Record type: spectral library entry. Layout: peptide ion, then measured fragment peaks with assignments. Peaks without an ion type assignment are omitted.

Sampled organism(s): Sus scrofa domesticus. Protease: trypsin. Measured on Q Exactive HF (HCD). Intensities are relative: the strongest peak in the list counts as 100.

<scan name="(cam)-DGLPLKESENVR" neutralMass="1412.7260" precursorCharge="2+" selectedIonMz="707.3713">
<MZ>145.061 175.119 183.149 202.082 211.145 230.077 242.187 268.166 315.167 325.152 339.239 343.161 371.203 388.230 422.715 431.225 440.216 468.284 487.768 517.274 527.292 527.785 536.294 592.836 604.306 621.346 698.367 698.864 715.340 733.347 844.422 861.444 974.531 1053.573 1054.564 1071.580</MZ>
<intensity>4 11 19 14 10 100 2 2 5 2 9 9 1 5 2 17 2 3 6 3 2 2 68 5 17 17 4 4 3 27 1 27 11 1 4 73</intensity>
<ion>"a1" "y1" "int. LP-CO" "a2" "int. LP" "b2" "int. LK" "int. GLP" "a3" "b3-H2O" "int. PLK" "b3" "y3-NH3" "y3" "y7-NH3++" "y7++" "b4" "int. PLKE" "y8++" "y4" "y9-H2O++" "y9-NH3++" "y9++" "y10++" "y5" "y11++" "parent-H2O++" "parent-NH3++" "y6-H2O" "y6" "y7-NH3" "y7" "y8" "y9-H2O" "y9-NH3" "y9"</ion>
</scan>
P(correct): 0.85

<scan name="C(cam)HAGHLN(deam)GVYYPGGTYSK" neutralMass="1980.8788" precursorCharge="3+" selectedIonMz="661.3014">
<MZ>147.113 212.103 234.145 266.124 282.110 298.097 313.151 338.653 355.180 369.133 379.207 387.653 396.166 397.211 416.163 424.677 465.209 474.212 476.213 498.255 535.217 555.279 555.743 563.214 612.299 648.305 676.298 691.342 709.352 791.324 848.345 854.402 872.414 919.415 929.405 947.417 1035.478 1110.481 1191.568 1273.531</MZ>
<intensity>5 5 8 6 7 18 6 4 22 6 3 4 13 6 3 34 4 25 7 4 7 5 9 20 19 4 12 10 100 4 10 4 18 5 3 21 12 10 5 4</intensity>
<ion>"y1" "int. PGG" "y2" "int. HAG" "b5++" "b2" "int. PGGT" "b6++" "y7++" "b3" "int. AGHL" "b7-NH3++" "b7++" "y3" "b8-NH3++" "b8++" "b9-H2O++" "b9++" "int. PGGTY" "y4" "a5" "y5" "b10++" "b5" "y6" "a6" "b6" "y7-H2O" "y7" "b7" "b8" "y8-H2O" "y8" "a9" "b9-H2O" "b9" "y9" "b10" "y11" "b11"</ion>
</scan>
P(correct): 0.99

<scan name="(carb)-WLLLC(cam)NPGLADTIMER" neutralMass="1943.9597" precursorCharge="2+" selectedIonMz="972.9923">
<MZ>175.119 199.180 227.176 230.093 343.177 435.205 456.262 548.288 649.339 835.398 1005.506 1102.553 1216.619 1376.632 1489.720 1602.808</MZ>
<intensity>16 6 11 50 100 10 71 11 25 15 10 77 36 42 28 12</intensity>
<ion>"y1" "int. LL-CO" "int. LL" "b1" "b2" "y3" "b3" "y4" "y5" "y7" "y9" "y10" "y11" "y12" "y13" "y14"</ion>
</scan>
P(correct): 0.85

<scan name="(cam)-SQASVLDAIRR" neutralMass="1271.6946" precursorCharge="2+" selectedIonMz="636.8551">
<MZ>101.072 112.087 117.066 158.093 175.119 200.103 245.124 255.109 256.091 273.119 314.190 331.221 344.156 413.178 431.188 465.279 498.317 500.799 512.247 515.342 530.257 556.316 564.827 613.341 627.850 630.371 726.426 743.452 758.362 825.493 912.531 929.549 982.583 983.566 1000.591 1098.588</MZ>
<intensity>7 18 65 6 100 6 13 17 7 84 5 5 42 25 14 7 14 8 25 73 5 7 9 18 24 8 20 11 5 8 20 10 7 30 12 13</intensity>
<ion>"immonium Q" "immonium R-NH3" "a1" "y1-NH3" "y1" "int. QA" "a2" "b2-H2O" "b2-NH3" "b2" "y2-NH3" "y2" "b3" "b4-H2O" "b4" "y8++" "y4-NH3" "y9++" "b5-H2O" "y4" "b5" "y10-NH3++" "y10++" "y5-NH3" "parent-H2O++" "y5" "y6-NH3" "y6" "b7" "y7-NH3" "y8-NH3" "y8" "y9-H2O" "y9-NH3" "y9" "b10"</ion>
</scan>
P(correct): 0.90